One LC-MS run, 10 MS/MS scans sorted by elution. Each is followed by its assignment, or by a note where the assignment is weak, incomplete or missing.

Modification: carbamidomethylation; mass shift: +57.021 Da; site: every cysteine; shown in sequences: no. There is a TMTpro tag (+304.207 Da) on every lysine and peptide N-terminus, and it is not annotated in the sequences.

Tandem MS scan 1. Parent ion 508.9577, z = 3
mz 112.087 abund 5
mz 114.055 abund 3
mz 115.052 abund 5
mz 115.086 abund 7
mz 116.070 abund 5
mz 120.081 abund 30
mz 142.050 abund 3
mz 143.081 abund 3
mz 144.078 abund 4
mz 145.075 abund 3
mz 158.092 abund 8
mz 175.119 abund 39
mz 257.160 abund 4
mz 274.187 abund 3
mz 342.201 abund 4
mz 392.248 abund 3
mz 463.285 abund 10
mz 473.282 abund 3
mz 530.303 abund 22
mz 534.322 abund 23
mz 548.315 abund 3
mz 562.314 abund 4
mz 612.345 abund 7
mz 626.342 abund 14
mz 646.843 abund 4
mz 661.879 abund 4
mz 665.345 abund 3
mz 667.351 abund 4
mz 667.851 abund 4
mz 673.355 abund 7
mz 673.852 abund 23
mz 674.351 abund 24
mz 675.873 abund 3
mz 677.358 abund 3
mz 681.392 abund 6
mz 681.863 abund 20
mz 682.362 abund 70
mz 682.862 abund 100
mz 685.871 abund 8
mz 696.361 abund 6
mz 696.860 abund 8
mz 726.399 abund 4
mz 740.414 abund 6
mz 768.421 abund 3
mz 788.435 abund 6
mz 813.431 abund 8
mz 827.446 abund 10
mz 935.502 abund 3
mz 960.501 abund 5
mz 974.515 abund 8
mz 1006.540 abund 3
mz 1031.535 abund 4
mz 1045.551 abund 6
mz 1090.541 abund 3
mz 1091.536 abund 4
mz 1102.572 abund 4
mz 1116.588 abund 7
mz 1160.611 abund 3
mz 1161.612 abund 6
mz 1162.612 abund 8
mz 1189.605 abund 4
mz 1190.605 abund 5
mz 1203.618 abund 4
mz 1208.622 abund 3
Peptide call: SAAFSGR(me)GAQVR (0.85); else other (0.15)
Mods: methylation on R7
Protein: Keratin, type II cytoskeletal 7 (KRT7, P08729)
Position in protein: 14-25
Assignments: 112.087: immonium R-NH3, 120.081: immonium F, 158.092: y1-NH3, 175.119: y1, 257.160: y2-NH3, 274.187: y2, 342.201: y6-NH3++, 392.248: b1, 463.285: b2, 473.282: y4, 530.303: y5, 534.322: b3, 562.314: b9++, 626.342: b10++, 675.873: b11++, 681.392: b4, 740.414: y7-NH3, 768.421: b5, 827.446: y8-NH3, 974.515: y9-NH3, 1045.551: y10-NH3, 1116.588: y11-NH3

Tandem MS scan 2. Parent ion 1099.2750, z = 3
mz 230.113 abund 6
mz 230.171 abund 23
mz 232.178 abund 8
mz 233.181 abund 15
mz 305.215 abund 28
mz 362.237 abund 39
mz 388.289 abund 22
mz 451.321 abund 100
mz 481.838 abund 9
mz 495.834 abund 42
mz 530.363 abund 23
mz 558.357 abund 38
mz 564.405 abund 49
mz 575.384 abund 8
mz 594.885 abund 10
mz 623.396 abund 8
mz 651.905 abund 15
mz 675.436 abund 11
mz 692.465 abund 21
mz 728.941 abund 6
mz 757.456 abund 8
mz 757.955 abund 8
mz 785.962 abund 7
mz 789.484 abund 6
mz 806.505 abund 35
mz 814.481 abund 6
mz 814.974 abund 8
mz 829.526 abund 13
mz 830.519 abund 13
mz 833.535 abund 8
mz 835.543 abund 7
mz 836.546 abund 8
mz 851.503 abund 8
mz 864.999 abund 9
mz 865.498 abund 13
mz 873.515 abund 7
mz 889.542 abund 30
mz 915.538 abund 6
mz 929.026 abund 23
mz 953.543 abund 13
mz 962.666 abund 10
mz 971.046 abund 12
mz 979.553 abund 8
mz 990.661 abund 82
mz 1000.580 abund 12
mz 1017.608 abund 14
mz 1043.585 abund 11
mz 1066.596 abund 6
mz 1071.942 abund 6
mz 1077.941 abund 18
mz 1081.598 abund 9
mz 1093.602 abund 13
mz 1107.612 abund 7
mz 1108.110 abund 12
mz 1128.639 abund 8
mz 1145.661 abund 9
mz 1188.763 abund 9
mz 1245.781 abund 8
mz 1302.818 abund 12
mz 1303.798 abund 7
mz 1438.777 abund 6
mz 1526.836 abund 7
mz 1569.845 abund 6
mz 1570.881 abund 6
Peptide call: GPVKPTGGPGGGGTQTQQQM(ox)NQLK with an M+1 precursor (0.99)
Mods: oxidation on M20
Protein: Probable ATP-dependent RNA helicase DDX6 (DDX6, P26196)
Position in protein: 23-46
Assignments: 230.113: int(TQ), 305.215: whole tag, 362.237: b1, 451.321: y1, 495.834: b4++, 530.363: a3, 558.357: b3, 564.405: y2, 594.885: b6++, 623.396: b7++, 651.905: b8++, 675.436: y3-NH3, 692.465: y3, 728.941: b10++, 757.456: b11++, 757.955: b11++ 13C, 785.962: b12++, 789.484: y4-NH3, 806.505: y4, 814.481: b13++, 864.999: b14++, 865.498: b14++ 13C, 889.542: y5-CH4SO, 929.026: b15++, 953.543: y5, 962.666: a4, 971.046: b16-NH3++, 979.553: b16++, 990.661: b4, 1017.608: y6-CH4SO, 1043.585: b17++, 1081.598: y6, 1107.612: b18++, 1108.110: b18++ 13C, 1145.661: y7-CH4SO, 1188.763: b6, 1245.781: b7, 1302.818: b8, 1438.777: y9

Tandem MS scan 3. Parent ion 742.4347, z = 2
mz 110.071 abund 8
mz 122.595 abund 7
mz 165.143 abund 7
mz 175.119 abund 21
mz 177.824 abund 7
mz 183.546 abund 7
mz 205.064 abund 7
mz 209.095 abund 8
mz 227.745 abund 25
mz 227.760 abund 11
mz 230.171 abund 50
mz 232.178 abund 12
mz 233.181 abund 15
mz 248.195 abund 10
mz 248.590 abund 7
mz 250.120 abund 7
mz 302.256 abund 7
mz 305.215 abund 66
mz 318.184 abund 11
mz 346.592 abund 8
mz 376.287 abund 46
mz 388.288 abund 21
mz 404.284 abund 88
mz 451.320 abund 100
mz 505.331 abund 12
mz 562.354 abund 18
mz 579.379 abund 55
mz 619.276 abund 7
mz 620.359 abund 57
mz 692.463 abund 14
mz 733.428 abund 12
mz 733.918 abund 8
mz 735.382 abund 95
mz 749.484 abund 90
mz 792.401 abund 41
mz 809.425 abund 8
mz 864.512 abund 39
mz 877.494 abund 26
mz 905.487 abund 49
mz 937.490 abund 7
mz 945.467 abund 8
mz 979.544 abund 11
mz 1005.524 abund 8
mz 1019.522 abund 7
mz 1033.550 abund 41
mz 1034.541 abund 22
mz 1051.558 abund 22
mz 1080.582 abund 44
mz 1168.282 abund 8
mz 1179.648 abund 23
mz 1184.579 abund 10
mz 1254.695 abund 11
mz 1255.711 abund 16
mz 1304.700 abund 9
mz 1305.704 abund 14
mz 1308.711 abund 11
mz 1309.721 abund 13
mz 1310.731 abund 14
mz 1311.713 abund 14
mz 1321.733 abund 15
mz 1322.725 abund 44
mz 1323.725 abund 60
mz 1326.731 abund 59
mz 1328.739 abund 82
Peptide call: VTDN(deam)GLQK (0.99)
Mods: deamidation on N4
Protein: Hexokinase-2 (HK2, P52789)
Position in protein: 97-104
Assignments: 305.215: whole tag, 376.287: a1, 404.284: b1, 451.320: y1, 505.331: b2, 562.354: y2-NH3, 579.379: y2, 620.359: b3, 692.463: y3, 733.428: p-H2O++, 733.918: p-NH3++, 735.382: b4, 749.484: y4, 792.401: b5, 864.512: y5, 877.494: a6, 905.487: b6, 979.544: y6, 1033.550: b7, 1080.582: y7

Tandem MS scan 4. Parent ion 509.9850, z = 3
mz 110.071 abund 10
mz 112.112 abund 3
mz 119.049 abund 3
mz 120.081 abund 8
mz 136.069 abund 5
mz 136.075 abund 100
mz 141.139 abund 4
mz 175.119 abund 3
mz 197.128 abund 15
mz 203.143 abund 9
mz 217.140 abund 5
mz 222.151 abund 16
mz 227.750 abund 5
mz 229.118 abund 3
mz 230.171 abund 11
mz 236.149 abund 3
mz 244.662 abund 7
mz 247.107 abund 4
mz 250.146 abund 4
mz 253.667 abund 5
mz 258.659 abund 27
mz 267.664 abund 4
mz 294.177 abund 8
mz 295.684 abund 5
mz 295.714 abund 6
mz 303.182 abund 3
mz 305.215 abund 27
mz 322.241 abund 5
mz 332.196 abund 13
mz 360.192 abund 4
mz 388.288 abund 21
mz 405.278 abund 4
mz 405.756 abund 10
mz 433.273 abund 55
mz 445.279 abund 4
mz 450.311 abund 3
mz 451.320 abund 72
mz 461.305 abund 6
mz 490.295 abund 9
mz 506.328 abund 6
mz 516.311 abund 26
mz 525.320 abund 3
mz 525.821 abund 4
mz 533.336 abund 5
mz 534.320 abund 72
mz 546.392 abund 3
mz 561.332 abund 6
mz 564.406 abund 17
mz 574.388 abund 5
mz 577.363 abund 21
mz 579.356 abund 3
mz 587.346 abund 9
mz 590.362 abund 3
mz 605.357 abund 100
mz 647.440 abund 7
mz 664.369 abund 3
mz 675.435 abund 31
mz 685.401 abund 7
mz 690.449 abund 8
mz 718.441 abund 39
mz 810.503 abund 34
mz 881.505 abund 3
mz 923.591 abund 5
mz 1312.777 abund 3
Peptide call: QTALYT(-h2o)LK (0.90)
Mods: dehydration on T6
Protein: HEAT repeat-containing protein 1 (HEATR1, Q9H583)
Position in protein: 1668-1675
Assignments: 136.075: immonium Y, 197.128: int(T(-h2o)L), 247.107: int(YT(-h2o)), 305.215: whole tag, 360.192: int(LYT(-h2o)), 405.278: a1, 405.756: y4++, 433.273: b1, 451.320: y1, 506.328: a2, 516.311: b2-H2O, 534.320: b2, 546.392: y2-H2O, 564.406: y2, 577.363: a3, 587.346: b3-H2O, 605.357: b3, 647.440: y3, 690.449: a4, 718.441: b4, 810.503: y4, 881.505: b5, 923.591: y5

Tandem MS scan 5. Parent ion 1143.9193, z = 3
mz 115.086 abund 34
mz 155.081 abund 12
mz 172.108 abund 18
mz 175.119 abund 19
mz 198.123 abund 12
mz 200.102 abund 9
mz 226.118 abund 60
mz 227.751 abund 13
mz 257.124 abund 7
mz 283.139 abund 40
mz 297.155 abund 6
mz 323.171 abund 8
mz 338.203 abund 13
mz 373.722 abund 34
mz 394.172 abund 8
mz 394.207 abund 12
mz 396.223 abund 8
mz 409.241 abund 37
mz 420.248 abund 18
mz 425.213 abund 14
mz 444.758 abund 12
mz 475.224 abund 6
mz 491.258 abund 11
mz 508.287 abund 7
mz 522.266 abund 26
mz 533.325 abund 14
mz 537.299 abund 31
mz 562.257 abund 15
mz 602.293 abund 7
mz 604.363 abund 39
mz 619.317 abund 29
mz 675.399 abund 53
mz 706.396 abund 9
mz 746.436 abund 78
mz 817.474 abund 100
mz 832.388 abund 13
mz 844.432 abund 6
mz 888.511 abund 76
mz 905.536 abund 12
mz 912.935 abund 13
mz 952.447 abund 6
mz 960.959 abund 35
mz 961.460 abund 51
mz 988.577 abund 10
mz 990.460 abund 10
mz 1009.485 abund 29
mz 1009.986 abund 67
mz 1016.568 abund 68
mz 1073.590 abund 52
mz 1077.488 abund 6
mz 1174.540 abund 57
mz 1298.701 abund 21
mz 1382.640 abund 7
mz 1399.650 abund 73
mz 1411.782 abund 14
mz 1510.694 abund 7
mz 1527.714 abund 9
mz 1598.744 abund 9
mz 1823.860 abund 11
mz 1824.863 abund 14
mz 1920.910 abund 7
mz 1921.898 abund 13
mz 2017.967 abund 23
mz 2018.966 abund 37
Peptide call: DLAAAAAQGPQLPPPQAQPQPSGTGGGVSGQDR with an M+1 precursor (0.95)
Mods: only the fixed ones
Protein: Interferon regulatory factor 2-binding protein 1 (IRF2BP1, Q8IU81)
Position in protein: 79-111
Assignments: 155.081: int(GP), 172.108: int(AQ-CO), 175.119: y1, 198.123: int(PQ-CO), 200.102: int(AQ), 226.118: int(PQ), 257.124: int(AQG), 283.139: int(QGP), 297.155: int(PQA), 323.171: int(PPQ), 394.207: int(PPQA), 396.223: int(GPQL), 425.213: int(PQAQ), 475.224: y4, 491.258: int(PPPQA), 522.266: int(PPQAQ), 533.325: b2, 562.257: y5, 604.363: b3, 619.317: int(PPPQAQ), 675.399: b4, 746.436: b5, 817.474: b6, 832.388: y9, 888.511: b7, 952.447: y20-NH3++, 960.959: y20++, 961.460: y20++ 13C, 988.577: a8, 990.460: y11, 1009.485: y21++, 1009.986: y21++ 13C, 1016.568: b8, 1073.590: b9, 1077.488: y12, 1174.540: y13, 1298.701: b11, 1382.640: y15-NH3, 1399.650: y15, 1411.782: b12, 1510.694: y16-NH3, 1527.714: y16, 1598.744: y17, 1823.860: y19, 1824.863: y19 13C, 1920.910: y20, 1921.898: y20 13C, 2017.967: y21, 2018.966: y21 13C

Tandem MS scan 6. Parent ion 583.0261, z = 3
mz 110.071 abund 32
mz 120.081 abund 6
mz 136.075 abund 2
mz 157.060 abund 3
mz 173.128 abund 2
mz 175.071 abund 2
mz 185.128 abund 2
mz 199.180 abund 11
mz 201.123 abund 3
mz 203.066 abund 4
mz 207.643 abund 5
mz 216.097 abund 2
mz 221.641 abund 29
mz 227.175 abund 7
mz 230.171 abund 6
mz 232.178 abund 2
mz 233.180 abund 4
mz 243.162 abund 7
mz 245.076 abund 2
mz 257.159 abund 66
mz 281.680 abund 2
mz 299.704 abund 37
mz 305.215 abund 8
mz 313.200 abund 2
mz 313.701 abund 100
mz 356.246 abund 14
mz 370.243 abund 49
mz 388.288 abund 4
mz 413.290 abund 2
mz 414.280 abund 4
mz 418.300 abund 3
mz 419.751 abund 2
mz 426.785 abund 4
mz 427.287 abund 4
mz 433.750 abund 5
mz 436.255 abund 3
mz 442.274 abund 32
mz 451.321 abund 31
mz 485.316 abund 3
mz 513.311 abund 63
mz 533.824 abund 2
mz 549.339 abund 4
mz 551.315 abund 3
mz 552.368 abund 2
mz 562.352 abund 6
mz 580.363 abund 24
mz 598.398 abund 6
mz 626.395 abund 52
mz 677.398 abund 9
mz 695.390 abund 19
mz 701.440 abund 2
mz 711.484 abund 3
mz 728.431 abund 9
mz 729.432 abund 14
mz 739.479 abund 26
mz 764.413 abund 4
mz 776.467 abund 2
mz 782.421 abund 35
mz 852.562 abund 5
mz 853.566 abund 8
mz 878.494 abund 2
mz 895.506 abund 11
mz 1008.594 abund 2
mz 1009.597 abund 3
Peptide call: HALLLLSDEK (0.99)
Mods: only the fixed ones
Protein: GATOR1 complex protein NPRL3 (NPRL3, Q12980)
Position in protein: 259-268
Assignments: 110.071: immonium H, 173.128: int(LS-CO), 175.071: int(SD-CO), 185.128: int(AL), 199.180: int(LL-CO), 201.123: int(LS), 203.066: int(SD), 221.641: b1++, 227.175: int(LL), 245.076: int(DE), 257.159: b2++, 281.680: y2-H2O++, 305.215: whole tag, 313.701: b3++, 370.243: b4++, 414.280: a1, 426.785: b5++, 442.274: b1, 451.321: y1, 485.316: a2, 513.311: b2, 562.352: y2-H2O, 580.363: y2, 598.398: a3, 626.395: b3, 695.390: y3, 711.484: a4, 739.479: b4, 764.413: y4-H2O, 782.421: y4, 852.562: b5, 895.506: y5, 1008.594: y6, 1009.597: y6 13C

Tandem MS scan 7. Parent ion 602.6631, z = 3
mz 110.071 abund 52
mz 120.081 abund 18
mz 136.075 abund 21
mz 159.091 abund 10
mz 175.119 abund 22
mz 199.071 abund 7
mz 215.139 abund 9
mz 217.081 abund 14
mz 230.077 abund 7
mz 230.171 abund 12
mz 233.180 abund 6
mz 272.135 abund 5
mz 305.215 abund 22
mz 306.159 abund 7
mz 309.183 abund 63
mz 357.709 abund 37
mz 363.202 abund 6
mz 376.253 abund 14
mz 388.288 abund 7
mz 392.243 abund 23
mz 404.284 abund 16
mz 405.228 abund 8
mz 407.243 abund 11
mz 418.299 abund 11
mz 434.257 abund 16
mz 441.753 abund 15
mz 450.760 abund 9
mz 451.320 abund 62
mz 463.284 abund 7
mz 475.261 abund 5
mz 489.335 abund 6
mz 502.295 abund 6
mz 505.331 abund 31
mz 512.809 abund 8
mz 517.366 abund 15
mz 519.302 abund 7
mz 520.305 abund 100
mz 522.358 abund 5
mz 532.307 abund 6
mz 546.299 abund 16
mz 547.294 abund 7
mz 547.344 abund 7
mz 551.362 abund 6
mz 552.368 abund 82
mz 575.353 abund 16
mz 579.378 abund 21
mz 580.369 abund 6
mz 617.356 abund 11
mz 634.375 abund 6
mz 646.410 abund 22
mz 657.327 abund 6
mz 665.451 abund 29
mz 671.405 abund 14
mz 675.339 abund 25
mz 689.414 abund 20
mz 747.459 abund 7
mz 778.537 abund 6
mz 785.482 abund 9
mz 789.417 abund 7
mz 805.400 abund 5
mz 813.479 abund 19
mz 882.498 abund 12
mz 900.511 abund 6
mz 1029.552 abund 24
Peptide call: SLPSVNDIEASVNR with an M+1 precursor (0.99)
Mods: only the fixed ones
Protein: Centrosome-associated protein 350 (CEP350, Q5VT06)
Position in protein: 2616-2629
Assignments: 175.119: y1, 272.135: y2-NH3, 305.215: whole tag, 392.243: b1, 475.261: y4, 505.331: b2, 546.299: y5, 657.327: y6-H2O, 671.405: b4-H2O, 675.339: y6, 689.414: b4

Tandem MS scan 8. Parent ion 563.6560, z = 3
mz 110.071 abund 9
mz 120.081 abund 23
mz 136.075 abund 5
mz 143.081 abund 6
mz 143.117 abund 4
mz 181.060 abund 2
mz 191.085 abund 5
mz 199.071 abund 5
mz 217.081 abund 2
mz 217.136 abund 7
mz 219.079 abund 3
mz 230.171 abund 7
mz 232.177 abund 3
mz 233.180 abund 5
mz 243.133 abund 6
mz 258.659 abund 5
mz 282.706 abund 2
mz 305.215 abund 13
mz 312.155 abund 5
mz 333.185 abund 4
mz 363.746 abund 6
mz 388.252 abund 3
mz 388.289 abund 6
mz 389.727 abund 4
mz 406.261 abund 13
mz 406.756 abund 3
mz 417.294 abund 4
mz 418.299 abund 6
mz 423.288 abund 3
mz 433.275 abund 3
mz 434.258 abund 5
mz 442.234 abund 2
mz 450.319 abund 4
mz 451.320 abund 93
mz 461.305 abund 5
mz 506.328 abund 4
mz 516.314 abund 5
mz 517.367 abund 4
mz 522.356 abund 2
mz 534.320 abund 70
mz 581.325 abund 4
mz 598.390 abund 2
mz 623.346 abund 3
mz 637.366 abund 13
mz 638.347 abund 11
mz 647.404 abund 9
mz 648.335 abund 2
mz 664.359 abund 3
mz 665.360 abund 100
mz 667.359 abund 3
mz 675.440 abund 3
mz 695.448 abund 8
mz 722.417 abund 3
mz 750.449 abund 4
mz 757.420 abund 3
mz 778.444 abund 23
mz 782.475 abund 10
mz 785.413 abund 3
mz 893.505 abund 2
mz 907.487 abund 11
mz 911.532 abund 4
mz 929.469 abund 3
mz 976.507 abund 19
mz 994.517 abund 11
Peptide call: TQMLESMIK (0.99)
Mods: only the fixed ones
Protein: Pyruvate kinase PKM (PKM, P14618)
Position in protein: 328-336
Assignments: 191.085: int(SM-CO), 199.071: int(ES-H2O), 217.081: int(ES), 219.079: int(SM), 243.133: int(LE), 282.706: y2++, 305.215: whole tag, 406.261: b1, 451.320: y1, 506.328: a2, 516.314: b2-H2O, 534.320: b2, 637.366: a3, 648.335: b3-NH3, 665.360: b3, 695.448: y3, 750.449: a4, 778.444: b4, 782.475: y4, 893.505: y5-H2O, 907.487: b5, 976.507: b6-H2O, 994.517: b6

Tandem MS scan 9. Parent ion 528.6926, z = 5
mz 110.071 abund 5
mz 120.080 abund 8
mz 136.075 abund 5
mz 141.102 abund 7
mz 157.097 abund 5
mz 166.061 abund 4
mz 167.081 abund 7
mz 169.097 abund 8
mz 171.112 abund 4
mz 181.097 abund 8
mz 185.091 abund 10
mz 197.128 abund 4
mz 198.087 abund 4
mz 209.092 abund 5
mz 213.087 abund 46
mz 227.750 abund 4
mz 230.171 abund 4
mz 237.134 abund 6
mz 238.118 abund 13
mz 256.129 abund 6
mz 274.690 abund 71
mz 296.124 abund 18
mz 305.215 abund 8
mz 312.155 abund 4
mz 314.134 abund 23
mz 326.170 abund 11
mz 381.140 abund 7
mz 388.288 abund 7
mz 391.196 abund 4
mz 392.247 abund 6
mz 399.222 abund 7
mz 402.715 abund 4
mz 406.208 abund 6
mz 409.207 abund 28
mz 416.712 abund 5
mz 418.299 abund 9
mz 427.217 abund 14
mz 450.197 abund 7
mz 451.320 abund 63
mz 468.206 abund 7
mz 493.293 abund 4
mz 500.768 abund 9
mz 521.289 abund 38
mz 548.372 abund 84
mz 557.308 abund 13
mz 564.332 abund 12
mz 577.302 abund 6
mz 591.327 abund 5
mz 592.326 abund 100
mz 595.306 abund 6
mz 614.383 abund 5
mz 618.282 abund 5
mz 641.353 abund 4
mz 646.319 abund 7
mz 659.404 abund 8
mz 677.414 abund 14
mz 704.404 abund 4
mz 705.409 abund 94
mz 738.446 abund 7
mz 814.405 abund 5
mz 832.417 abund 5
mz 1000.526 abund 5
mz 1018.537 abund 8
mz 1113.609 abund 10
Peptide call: SEALPT(-h2o)DLPAPSAPDLTEPK (0.25); else SEALPTD(-h2o)LPAPSAPDLTEPK (0.10); else other (0.65)
The doubt is over which residue is modified.
Assignments (best match): 141.102: int(PA-CO), 157.097: int(PS-CO), 167.081: int(PS-H2O), 169.097: int(PA), 181.097: int(PT(-h2o)), 185.091: int(PS), 213.087: int(PD), 238.118: int(APS-H2O), 256.129: int(APS), 274.690: y2++, 296.124: int(PT(-h2o)D), 305.215: whole tag, 312.155: int(T(-h2o)DL), 326.170: int(DLP), 392.247: b1, 409.207: int(LPT(-h2o)D), 427.217: int(PDLT), 451.320: y1, 468.206: int(PSAPD), 493.293: a2, 521.289: b2, 548.372: y2, 564.332: a3, 592.326: b3, 659.404: y3-H2O, 677.414: y3, 705.409: b4, 1000.526: b7, 1113.609: b8

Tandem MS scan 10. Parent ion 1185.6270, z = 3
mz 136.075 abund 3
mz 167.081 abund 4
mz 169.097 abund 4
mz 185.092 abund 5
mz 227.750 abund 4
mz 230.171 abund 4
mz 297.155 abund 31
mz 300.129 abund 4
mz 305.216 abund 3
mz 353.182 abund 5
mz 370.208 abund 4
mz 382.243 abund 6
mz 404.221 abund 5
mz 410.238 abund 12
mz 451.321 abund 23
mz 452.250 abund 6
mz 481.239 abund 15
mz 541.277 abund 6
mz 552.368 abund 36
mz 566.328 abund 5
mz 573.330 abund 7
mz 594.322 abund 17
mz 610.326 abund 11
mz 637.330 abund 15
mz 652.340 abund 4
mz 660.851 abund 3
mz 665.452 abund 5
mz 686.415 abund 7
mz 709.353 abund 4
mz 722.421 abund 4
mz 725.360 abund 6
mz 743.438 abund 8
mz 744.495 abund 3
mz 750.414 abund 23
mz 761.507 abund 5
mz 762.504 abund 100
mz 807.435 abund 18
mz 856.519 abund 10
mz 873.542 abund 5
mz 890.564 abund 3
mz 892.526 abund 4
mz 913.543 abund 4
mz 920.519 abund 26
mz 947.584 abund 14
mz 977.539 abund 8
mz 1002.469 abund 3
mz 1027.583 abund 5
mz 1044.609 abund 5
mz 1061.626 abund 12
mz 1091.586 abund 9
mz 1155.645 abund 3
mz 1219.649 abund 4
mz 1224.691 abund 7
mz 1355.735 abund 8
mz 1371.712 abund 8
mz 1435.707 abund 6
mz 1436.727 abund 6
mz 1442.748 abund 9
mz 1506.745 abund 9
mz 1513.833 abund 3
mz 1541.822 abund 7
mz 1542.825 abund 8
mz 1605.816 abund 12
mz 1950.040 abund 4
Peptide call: M(ox)GQLGLGNQTDAVPSPAQIMYNGQPITK with an M+1 precursor (0.95)
Mods: oxidation on M1
Protein: Protein RCC2 (RCC2, Q9P258)
Position in protein: 231-258
Assignments: 136.075: immonium Y, 167.081: int(PS-H2O), 169.097: int(PA), 185.092: int(PS), 297.155: int(PAQ), 300.129: int(GNQ), 305.216: whole tag, 353.182: int(PSPA), 410.238: int(PAQI), 451.321: y1, 452.250: b1, 481.239: int(PSPAQ), 541.277: int(PAQIM), 552.368: y2, 573.330: b3-CH4SO, 594.322: int(PSPAQI), 637.330: b3, 665.452: y3, 686.415: b4-CH4SO, 722.421: a4, 743.438: b5-CH4SO, 744.495: y4-H2O, 750.414: b4, 762.504: y4, 807.435: b5, 856.519: b6-CH4SO, 873.542: y5-NH3, 890.564: y5, 892.526: a6, 913.543: b7-CH4SO, 920.519: b6, 947.584: y6, 977.539: b7, 1027.583: b8-CH4SO, 1044.609: y7-NH3, 1061.626: y7, 1091.586: b8, 1155.645: b9-CH4SO, 1219.649: b9, 1224.691: y8, 1355.735: y9, 1371.712: b11-CH4SO, 1435.707: b11, 1442.748: b12-CH4SO, 1506.745: b12, 1541.822: b13-CH4SO, 1542.825: b13-CH4SO 13C, 1605.816: b13

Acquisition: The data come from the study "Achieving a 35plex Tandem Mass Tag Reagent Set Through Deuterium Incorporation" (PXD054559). Organism(s): Homo sapiens. Experimental condition: material: cells. For digestion, trypsin was used. Fragmented by HCD.